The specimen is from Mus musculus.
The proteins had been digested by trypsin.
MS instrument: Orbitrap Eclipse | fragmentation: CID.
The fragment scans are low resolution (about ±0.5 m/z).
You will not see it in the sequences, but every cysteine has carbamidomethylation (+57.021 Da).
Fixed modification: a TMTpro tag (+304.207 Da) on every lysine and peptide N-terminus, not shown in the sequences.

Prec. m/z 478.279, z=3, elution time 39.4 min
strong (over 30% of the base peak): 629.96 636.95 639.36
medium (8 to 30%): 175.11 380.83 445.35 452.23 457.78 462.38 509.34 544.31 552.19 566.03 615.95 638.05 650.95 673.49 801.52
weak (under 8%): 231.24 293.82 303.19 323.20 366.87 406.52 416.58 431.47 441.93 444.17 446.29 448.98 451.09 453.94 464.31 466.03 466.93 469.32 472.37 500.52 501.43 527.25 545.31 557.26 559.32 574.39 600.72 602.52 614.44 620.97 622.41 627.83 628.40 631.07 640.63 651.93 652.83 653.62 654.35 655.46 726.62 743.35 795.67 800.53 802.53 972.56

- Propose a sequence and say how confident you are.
  RGLEEQLQR, high, 99%

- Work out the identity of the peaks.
  y1 175.11
y2 303.19
b4²⁺ 380.83
b5²⁺ 445.35
b6²⁺ 509.34
y4 544.31
y4 iso1 545.31
b7²⁺ 566.03
b3-NH3 614.44
b8²⁺ 629.96
y5 673.49
y8 972.56